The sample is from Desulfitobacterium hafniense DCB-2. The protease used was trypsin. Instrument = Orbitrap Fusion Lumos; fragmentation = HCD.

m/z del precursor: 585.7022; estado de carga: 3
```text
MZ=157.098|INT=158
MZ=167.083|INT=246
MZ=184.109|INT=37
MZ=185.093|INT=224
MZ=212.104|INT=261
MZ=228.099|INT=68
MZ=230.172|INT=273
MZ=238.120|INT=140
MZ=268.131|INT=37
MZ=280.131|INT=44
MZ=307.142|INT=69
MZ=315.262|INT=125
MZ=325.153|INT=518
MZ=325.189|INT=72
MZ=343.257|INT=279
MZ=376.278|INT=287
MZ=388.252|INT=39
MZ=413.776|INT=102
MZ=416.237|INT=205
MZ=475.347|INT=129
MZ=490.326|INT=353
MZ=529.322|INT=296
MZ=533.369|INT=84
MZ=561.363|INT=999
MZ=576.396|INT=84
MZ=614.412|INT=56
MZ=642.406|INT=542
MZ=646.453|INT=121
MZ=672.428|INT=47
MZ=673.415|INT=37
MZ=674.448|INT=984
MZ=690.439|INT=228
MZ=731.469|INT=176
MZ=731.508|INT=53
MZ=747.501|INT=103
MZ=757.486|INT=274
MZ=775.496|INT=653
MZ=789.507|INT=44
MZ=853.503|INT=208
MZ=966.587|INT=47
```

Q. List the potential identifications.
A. {"[TMT6plex]-ADLIPNLVNTVK[TMT6plex]": 0.99}

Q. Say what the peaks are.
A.
230.172 → intact tag
325.189 → int IPN
376.278 → y1
416.237 → b2
475.347 → y2
529.322 → b3
576.396 → y3
614.412 → a4
642.406 → b4
672.428 → y4-H2O
673.415 → y4-NH3
690.439 → y4
789.507 → y5
853.503 → b6
966.587 → b7

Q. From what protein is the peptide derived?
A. LemA family protein (Dhaf_0874, B8FX51), residues 47 to 58.

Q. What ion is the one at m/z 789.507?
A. Peak m/z 789.507 -> y5: the last 5 residues (VNTVK), charge 1+.

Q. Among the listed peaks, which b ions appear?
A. b2, b3, b4, b6 and b7.

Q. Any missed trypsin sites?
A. No missed cleavages.